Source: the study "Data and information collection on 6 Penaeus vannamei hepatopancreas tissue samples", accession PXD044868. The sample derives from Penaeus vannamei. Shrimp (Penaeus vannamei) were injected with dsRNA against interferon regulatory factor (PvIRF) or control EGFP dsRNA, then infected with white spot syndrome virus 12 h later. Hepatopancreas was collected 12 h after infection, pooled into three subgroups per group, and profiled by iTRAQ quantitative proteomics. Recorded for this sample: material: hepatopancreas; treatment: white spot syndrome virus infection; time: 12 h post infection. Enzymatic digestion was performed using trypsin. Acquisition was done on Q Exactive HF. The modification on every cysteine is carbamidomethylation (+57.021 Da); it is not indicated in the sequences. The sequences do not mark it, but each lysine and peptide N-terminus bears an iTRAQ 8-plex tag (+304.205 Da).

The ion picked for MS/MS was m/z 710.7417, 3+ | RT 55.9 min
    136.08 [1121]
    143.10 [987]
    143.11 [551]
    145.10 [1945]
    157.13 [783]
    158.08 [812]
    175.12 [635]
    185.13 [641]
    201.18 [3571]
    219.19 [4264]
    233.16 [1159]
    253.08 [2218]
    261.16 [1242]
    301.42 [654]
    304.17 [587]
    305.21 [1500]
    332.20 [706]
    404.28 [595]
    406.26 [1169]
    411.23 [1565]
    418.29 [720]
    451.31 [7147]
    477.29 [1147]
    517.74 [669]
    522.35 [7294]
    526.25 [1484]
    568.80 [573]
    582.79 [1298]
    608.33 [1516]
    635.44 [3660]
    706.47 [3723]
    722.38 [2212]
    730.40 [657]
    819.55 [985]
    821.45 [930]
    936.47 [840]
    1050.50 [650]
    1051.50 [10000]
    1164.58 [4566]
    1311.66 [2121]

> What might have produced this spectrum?
TAMNVN[Deamidated]DIFLAIAK [near certain]

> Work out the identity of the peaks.
1051.50 is b7+; 522.35 is y2+; 451.31 is y1+; 1164.58 is b8+; 706.47 is y4+; 635.44 is y3+; 722.38 is b4+; 1311.66 is b9+; 608.33 is b3+; 261.16 is int(IF); 406.26 is b1+; 233.16 is int(IF-CO); 477.29 is b2+; 819.55 is y5+; 821.45 is b5+; 936.47 is b6+; 157.13 is int(LA-CO); 332.20 is int(FLA); 185.13 is int(LA)

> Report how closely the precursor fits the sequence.
The error is +0.8 ppm relative to the theoretical m/z of 710.7411.

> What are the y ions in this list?
y1, y2, y3, y4 and y5.

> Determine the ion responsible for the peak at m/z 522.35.
Ion: y2+. m/z: 522.35. Corresponds to the last 2 residues (AK), charge 1+.